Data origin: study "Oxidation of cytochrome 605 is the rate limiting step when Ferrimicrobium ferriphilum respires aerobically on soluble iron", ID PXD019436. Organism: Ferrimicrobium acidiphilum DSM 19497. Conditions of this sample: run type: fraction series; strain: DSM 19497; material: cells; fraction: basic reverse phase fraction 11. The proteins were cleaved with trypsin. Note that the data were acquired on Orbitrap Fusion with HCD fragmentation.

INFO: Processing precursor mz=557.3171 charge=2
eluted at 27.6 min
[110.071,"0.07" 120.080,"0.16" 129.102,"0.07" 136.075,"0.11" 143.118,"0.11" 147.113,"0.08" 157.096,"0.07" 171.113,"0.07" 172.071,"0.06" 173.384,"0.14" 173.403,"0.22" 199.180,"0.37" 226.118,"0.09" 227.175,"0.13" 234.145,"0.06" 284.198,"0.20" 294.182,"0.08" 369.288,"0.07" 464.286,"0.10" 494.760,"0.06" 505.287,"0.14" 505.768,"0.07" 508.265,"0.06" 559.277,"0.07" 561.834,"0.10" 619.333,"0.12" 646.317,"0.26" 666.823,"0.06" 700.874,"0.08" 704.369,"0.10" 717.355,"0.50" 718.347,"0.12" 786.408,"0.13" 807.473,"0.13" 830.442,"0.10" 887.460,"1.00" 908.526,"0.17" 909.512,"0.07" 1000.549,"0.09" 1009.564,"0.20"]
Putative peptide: LLGLASERPSA (prob. 99%)
Mods: none
Elemental formula: C48H84N14O16
Monoisotopic mass: 1112.6190 Da
Mass error: +0.6 ppm
Bond coverage: 6 of 10
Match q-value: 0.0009
From protein: Uncharacterized protein (FEAC_12110, A0A0D8FUY0)
Position in protein: 63-73
Cleavage: one end was not made by the enzyme
Order taken from the database: E7-A11
Fragment assignments: y5 (559.277), y6 (646.317), y7 (717.355), y8 (830.442), y9 (887.460), y10 (1000.549), b2 (227.175), b3 (284.198), a2 (199.180), int(LG-CO) (143.118), int(LG) (171.113)